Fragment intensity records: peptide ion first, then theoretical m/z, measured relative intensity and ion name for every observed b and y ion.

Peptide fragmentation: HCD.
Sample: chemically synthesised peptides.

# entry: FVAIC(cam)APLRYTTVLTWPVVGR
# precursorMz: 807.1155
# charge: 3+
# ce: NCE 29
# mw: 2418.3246
#Peak m/z | RelativeIntensity | Annotation
175.119 | 5 | y(1)
232.140 | 5 | y(2)
247.144 | 45 | b(2)
264.169 | 6 | y(5) 2+
318.181 | 49 | b(3)
331.209 | 3 | y(3)
357.208 | 5 | y(6) 2+
430.277 | 3 | y(4)
431.265 | 8 | b(4)
527.330 | 76 | y(5)
591.296 | 3 | b(5)
646.845 | 2 | b(11) 2+
662.333 | 3 | b(6)
696.388 | 2 | y(12) 2+
697.368 | 3 | b(12) 2+
713.409 | 36 | y(6)
746.903 | 2 | b(13) 2+
774.438 | 1 | y(13) 2+
803.445 | 1 | b(14) 2+
814.457 | 45 | y(7)
853.969 | 2 | b(15) 2+
879.507 | 30 | y(15) 2+
915.025 | 27 | y(16) 2+
927.541 | 25 | y(8)
995.041 | 94 | y(17) 2+
995.535 | 100 | b(17) 2+
1026.609 | 6 | y(9)
1028.571 | 3 | b(9)
1051.583 | 34 | y(18) 2+
1087.101 | 92 | y(19) 2+
1127.657 | 6 | y(10)
1136.635 | 4 | y(20) 2+
1191.634 | 1 | b(10)
1492.798 | 5 | b(13)
1605.882 | 2 | b(14)
1706.930 | 2 | b(15)

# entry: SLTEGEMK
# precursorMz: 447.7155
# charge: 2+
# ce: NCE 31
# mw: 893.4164
#Peak m/z | RelativeIntensity | Annotation
147.113 | 11 | y(1)
201.123 | 29 | b(2)
278.153 | 33 | y(2)
302.171 | 3 | b(3)
347.657 | 2 | y(6) 2+
407.196 | 2 | y(3)
464.217 | 32 | y(4)
593.260 | 21 | y(5)
694.308 | 100 | y(6)
807.392 | 3 | y(7)

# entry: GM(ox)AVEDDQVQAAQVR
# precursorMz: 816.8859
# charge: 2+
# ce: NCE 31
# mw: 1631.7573
#Peak m/z | RelativeIntensity | Annotation
175.119 | 14 | y(1)
205.064 | 46 | b(2)
274.187 | 13 | y(2)
276.101 | 85 | b(3)
375.170 | 19 | b(4)
402.246 | 23 | y(3)
473.283 | 25 | y(4)
504.212 | 7 | b(5)
544.320 | 39 | y(5)
672.379 | 62 | y(6)
714.857 | 2 | y(13) 2+
734.266 | 4 | b(7)
771.447 | 32 | y(7)
862.325 | 2 | b(8)
899.506 | 25 | y(8)
961.393 | 4 | b(9)
1014.533 | 32 | y(9)
1129.560 | 56 | y(10)
1258.602 | 100 | y(11)
1357.671 | 20 | y(12)
1428.708 | 18 | y(13)

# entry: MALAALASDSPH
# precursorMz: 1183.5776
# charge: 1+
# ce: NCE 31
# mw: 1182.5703
#Peak m/z | RelativeIntensity | Annotation
156.077 | 51 | y(1)
253.130 | 100 | y(2)
316.169 | 20 | b(3)
340.162 | 35 | y(3)
387.206 | 20 | b(4)
455.188 | 22 | y(4)
458.243 | 67 | b(5)
542.221 | 65 | y(5)
571.327 | 44 | b(6)
613.258 | 67 | y(6)
642.364 | 17 | b(7)
726.342 | 26 | y(7)
729.396 | 9 | b(8)
797.379 | 18 | y(8)
844.423 | 11 | b(9)
868.416 | 13 | y(9)
981.500 | 10 | y(10)

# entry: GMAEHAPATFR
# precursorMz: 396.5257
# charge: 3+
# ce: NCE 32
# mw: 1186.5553
#Peak m/z | RelativeIntensity | Annotation
175.119 | 22 | y(1)
189.069 | 8 | b(2)
260.106 | 1 | b(3)
296.166 | 8 | y(5) 2+
322.187 | 5 | y(2)
400.214 | 18 | y(7) 2+
423.235 | 10 | y(3)
464.735 | 2 | y(8) 2+
494.272 | 12 | y(4)
500.254 | 8 | y(9) 2+
526.208 | 1 | b(5)
591.325 | 100 | y(5)
597.245 | 1 | b(6)
662.362 | 41 | y(6)
799.421 | 8 | y(7)
928.464 | 1 | y(8)

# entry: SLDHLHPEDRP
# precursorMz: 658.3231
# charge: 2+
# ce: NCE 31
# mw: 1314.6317
#Peak m/z | RelativeIntensity | Annotation
116.071 | 2 | y(1)
201.123 | 3 | b(2)
272.172 | 21 | y(2)
316.150 | 2 | b(3)
375.680 | 4 | y(6) 2+
387.199 | 18 | y(3)
453.209 | 36 | b(4)
500.752 | 29 | y(8) 2+
516.241 | 7 | y(4)
558.265 | 18 | y(9) 2+
566.293 | 40 | b(5)
600.791 | 12 | b(10) 2+
613.294 | 100 | y(5)
614.807 | 5 | y(10) 2+
703.352 | 24 | b(6)
750.353 | 92 | y(6)
863.437 | 32 | y(7)
929.448 | 6 | b(8)
1000.496 | 5 | y(8)
1044.474 | 6 | b(9)
1115.523 | 6 | y(9)

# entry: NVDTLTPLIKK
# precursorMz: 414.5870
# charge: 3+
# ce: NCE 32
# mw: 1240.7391
#Peak m/z | RelativeIntensity | Annotation
147.113 | 24 | y(1)
194.650 | 1 | y(3) 2+
214.119 | 33 | b(2)
251.192 | 1 | y(4) 2+
275.208 | 56 | y(2)
299.718 | 53 | y(5) 2+
329.146 | 9 | b(3)
350.242 | 16 | y(6) 2+
388.292 | 40 | y(3)
406.784 | 3 | y(7) 2+
430.193 | 18 | b(4)
457.308 | 3 | y(8) 2+
501.376 | 24 | y(4)
514.821 | 4 | y(9) 2+
543.277 | 3 | b(5)
598.429 | 100 | y(5)
644.325 | 1 | b(6)
699.476 | 34 | y(6)
812.560 | 13 | y(7)
913.608 | 2 | y(8)
1028.635 | 1 | y(9)

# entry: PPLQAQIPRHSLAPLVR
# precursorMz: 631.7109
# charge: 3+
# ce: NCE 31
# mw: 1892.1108
#Peak m/z | RelativeIntensity | Annotation
175.119 | 24 | y(1)
195.113 | 4 | b(2)
308.197 | 5 | b(3)
436.255 | 7 | b(4)
484.324 | 5 | y(4)
501.298 | 7 | b(9) 2+
507.293 | 2 | b(5)
555.361 | 3 | y(5)
573.349 | 19 | y(10) 2+
629.891 | 10 | y(11) 2+
635.351 | 4 | b(6)
668.445 | 2 | y(6)
669.886 | 2 | b(12) 2+
693.920 | 14 | y(12) 2+
705.404 | 9 | b(13) 2+
729.439 | 51 | y(13) 2+
753.931 | 4 | b(14) 2+
755.477 | 5 | y(7)
793.468 | 78 | y(14) 2+
810.473 | 10 | b(15) 2+
850.010 | 62 | y(15) 2+
860.007 | 7 | b(16) 2+
892.536 | 8 | y(8)
898.536 | 100 | y(16) 2+

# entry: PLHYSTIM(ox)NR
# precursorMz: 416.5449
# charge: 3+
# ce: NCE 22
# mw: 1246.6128
#Peak m/z | RelativeIntensity | Annotation
174.605 | 1 | b(3) 2+
175.119 | 3 | y(1)
211.144 | 1 | b(2)
218.602 | 5 | y(3) 2+
256.137 | 10 | b(4) 2+
275.144 | 14 | y(4) 2+
289.162 | 18 | y(2)
299.653 | 34 | b(5) 2+
325.668 | 7 | y(5) 2+
348.203 | 25 | b(3)
350.177 | 12 | b(6) 2+
369.184 | 3 | y(6) 2+
406.719 | 6 | b(7) 2+
436.197 | 100 | y(3)
450.716 | 5 | y(7) 2+
480.236 | 1 | b(8) 2+
511.266 | 7 | b(4)
519.245 | 6 | y(8) 2+
549.281 | 33 | y(4)
575.787 | 12 | y(9) 2+
598.298 | 7 | b(5)
650.329 | 27 | y(5)
699.346 | 32 | b(6)
737.361 | 10 | y(6)
812.430 | 3 | b(7)
900.424 | 4 | y(7)

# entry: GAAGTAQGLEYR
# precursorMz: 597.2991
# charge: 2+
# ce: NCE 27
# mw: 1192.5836
#Peak m/z | RelativeIntensity | Annotation
129.066 | 35 | b(2)
175.119 | 42 | y(1)
200.103 | 35 | b(3)
257.124 | 21 | b(4)
338.182 | 31 | y(2)
358.172 | 28 | b(5)
383.198 | 11 | y(6) 2+
418.717 | 7 | y(7) 2+
429.209 | 18 | b(6)
467.225 | 31 | y(3)
469.241 | 8 | y(8) 2+
497.751 | 15 | y(9) 2+
557.268 | 26 | b(7)
614.289 | 9 | b(8)
637.330 | 100 | y(5)
765.389 | 89 | y(6)
836.426 | 75 | y(7)
937.474 | 22 | y(8)
994.495 | 38 | y(9)

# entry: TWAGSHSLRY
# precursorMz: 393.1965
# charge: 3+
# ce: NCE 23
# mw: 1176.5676
#Peak m/z | RelativeIntensity | Annotation
182.081 | 2 | y(1)
288.134 | 13 | b(2)
320.646 | 1 | b(6) 2+
338.182 | 5 | y(2)
381.698 | 3 | y(6) 2+
410.209 | 12 | y(7) 2+
445.728 | 100 | y(8) 2+
451.266 | 2 | y(3)
538.298 | 7 | y(4)
538.767 | 20 | y(9) 2+
675.357 | 2 | y(5)
762.389 | 1 | y(6)
819.411 | 2 | y(7)
890.448 | 1 | y(8)

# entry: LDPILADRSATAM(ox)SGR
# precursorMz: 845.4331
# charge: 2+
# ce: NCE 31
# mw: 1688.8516
#Peak m/z | RelativeIntensity | Annotation
175.119 | 4 | y(1)
229.118 | 1 | b(2)
232.140 | 1 | y(2)
319.172 | 1 | y(3)
326.171 | 3 | b(3)
439.255 | 2 | b(4)
476.735 | 13 | y(9) 2+
552.339 | 2 | b(5)
623.376 | 1 | b(6)
626.309 | 1 | y(12) 2+
638.293 | 1 | y(6)
682.851 | 1 | y(13) 2+
686.350 | 1 | b(13) 2+
731.378 | 100 | y(14) 2+
738.403 | 1 | b(7)
796.362 | 2 | y(8)
894.504 | 1 | b(8)
952.463 | 1 | y(9)
1052.573 | 1 | b(10)
1224.658 | 1 | b(12)

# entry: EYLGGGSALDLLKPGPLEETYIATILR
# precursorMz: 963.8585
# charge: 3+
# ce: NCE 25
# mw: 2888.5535
#Peak m/z | RelativeIntensity | Annotation
175.119 | 7 | y(1)
293.113 | 71 | b(2)
406.197 | 15 | b(3)
463.219 | 6 | b(4)
502.335 | 7 | y(4)
520.240 | 4 | b(5)
573.372 | 12 | y(5)
577.262 | 5 | b(6)
664.294 | 4 | b(7)
686.456 | 11 | y(6)
709.898 | 4 | y(12) 2+
735.331 | 6 | b(8)
786.935 | 94 | y(14) 2+
841.462 | 3 | b(17) 2+
848.415 | 8 | b(9)
849.519 | 10 | y(7)
850.983 | 60 | y(15) 2+
907.525 | 26 | y(16) 2+
950.567 | 12 | y(8)
1021.580 | 51 | y(18) 2+
1076.526 | 8 | b(11)
1078.122 | 39 | y(19) 2+
1079.609 | 15 | y(9)
1113.641 | 28 | y(20) 2+
1185.668 | 25 | y(22) 2+
1189.610 | 12 | b(12)
1208.652 | 6 | y(10)
1214.178 | 33 | y(23) 2+
1242.689 | 100 | y(24) 2+
1299.231 | 25 | y(25) 2+
1317.705 | 5 | b(13)
1572.863 | 28 | y(14)

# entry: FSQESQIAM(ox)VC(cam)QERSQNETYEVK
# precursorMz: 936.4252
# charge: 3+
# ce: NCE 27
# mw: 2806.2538
#Peak m/z | RelativeIntensity | Annotation
147.113 | 10 | y(1)
235.108 | 9 | b(2)
246.181 | 19 | y(2)
363.166 | 19 | b(3)
492.209 | 31 | b(4)
538.287 | 7 | y(4)
579.241 | 9 | b(5)
627.310 | 6 | y(10) 2+
691.831 | 9 | y(11) 2+
707.299 | 11 | b(6)
820.384 | 18 | b(7)
835.876 | 25 | y(13) 2+
885.410 | 13 | y(14) 2+
958.927 | 22 | y(15) 2+
963.428 | 28 | b(16) 2+
994.446 | 100 | y(16) 2+
1050.988 | 45 | y(17) 2+
1115.017 | 22 | y(18) 2+
1158.533 | 54 | y(19) 2+
1223.055 | 18 | y(20) 2+
1331.081 | 7 | b(22) 2+